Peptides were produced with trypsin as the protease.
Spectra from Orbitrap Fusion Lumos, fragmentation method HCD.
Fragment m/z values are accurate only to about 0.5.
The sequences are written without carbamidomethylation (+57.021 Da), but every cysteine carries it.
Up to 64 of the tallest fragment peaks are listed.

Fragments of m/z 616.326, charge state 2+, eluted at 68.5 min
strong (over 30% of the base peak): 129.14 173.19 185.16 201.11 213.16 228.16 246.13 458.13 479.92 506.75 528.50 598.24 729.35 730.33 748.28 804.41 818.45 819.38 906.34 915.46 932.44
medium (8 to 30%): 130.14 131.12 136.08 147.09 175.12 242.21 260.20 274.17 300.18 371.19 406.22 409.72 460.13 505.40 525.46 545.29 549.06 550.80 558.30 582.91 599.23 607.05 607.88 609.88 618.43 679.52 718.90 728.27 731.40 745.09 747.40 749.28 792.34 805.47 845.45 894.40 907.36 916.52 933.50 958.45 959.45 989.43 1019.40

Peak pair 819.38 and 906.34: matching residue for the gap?
The residue matching the gap of 86.96 is serine (S), residue mass 87.03.

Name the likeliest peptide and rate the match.
1. VLLSAGCAVDAR (prob. 0.99)

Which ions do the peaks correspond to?
y1 at 175.12; y2 at 246.13; y4 at 460.13; y7 at 748.28; y8 at 819.38; y9 at 906.34; y10 at 1019.40; b2 at 213.16; y2-H2O at 228.16; a2 at 185.16; a10 at 958.45; y7+i at 749.28; y9+i at 907.36

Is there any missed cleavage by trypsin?
No missed sites.

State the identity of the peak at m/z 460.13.
m/z 460.13 represents y4, namely the last 4 residues (VDAR), charge 1+.

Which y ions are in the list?
y1, y2, y4, y7, y8, y9 and y10.